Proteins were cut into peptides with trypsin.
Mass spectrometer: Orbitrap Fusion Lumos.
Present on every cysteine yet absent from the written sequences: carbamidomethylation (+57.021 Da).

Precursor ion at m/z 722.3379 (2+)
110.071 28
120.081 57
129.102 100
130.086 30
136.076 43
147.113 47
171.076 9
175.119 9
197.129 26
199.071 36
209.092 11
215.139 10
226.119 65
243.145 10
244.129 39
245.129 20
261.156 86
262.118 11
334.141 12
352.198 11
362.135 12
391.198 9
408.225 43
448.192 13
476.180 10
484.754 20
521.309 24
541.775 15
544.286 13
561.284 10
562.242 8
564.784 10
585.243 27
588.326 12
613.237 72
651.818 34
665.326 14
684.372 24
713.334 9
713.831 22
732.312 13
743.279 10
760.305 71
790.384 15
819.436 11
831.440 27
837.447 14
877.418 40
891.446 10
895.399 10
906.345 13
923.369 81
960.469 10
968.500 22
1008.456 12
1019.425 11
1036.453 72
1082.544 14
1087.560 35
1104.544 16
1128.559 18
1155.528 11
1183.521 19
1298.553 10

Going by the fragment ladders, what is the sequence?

The precursor's neutral mass is 1442.661 Da, given m/z 722.3379 and charge 2+.

y series, C-terminal residue first, counted from water plus a proton (19.018):
y1 147.113: +128.095 = K
y2 261.156: +114.043 = N
y3 408.225: +147.069 = F
y4 521.309: +113.084 = L/I
y5 684.372: +163.063 = Y
y6 831.440: +147.068 = F
y7 968.500: +137.060 = H
y8 1082.544: +114.044 = N
From the final y ion to the full peptide (MH+): 361.12 = an unread stretch

The b series goes from the N-terminus, and its starting value is a proton (1.007):
b? 199.071: +198.064 = an unread stretch
b? 362.135: +163.064 = Y
b? 476.180: +114.045 = N
b? 613.237: +137.057 = H
b? 760.305: +147.068 = F
b? 923.369: +163.064 = Y
b? 1036.453: +113.084 = L/I
b? 1183.521: +147.068 = F
What remains between the final b ion and the whole peptide (MH+, less water)? 242.14 = maybe E + L/I, or K + N; order not shown

The steps fix [gap 198.064]YNHFYLFNK, where a mass stands for residues that they leave open. L = Leu or Ile.

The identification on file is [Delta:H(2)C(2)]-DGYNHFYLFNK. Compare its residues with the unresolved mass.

198.064 = [Delta:H(2)C(2)]-DG (calculated 198.064)
Total: 1442.662 Da calculated, 1442.661 Da from the precursor.

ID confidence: fairly confident, 90%
Peak identities:
147.113,y1+ +K
261.156,y2+ +N
408.225,y3+ +F
521.309,y4+ +L
684.372,y5+ +Y
831.440,y6+ +F
968.500,y7+ +H
484.754,y7++
1082.544,y8+ +N
541.775,y8++
651.818,y10++ +GY
199.071,b2+ +[Delta:H(2)C(2)]-DG
362.135,b3+ +Y
476.180,b4+ +N
613.237,b5+ +H
760.305,b6+ +F
923.369,b7+ +Y
1036.453,b8+ +L
1183.521,b9+ +F
129.102,y1-H2O+
130.086,y1-NH3+
243.145,y2-H2O+
244.129,y2-NH3+
391.198,y3-NH3+
743.279,b6-NH3+
906.345,b7-NH3+
1019.425,b8-NH3+
171.076,a2+
334.141,a3+
585.243,a5+
732.312,a6+
1008.456,a8+
1155.528,a9+
713.334,parent-H2O++
713.831,parent-NH3++
262.118,internal-FN
561.284,internal-HFYL
562.242,internal-YNHF
110.071,Imm-H
120.081,Imm-F
136.076,Imm-Y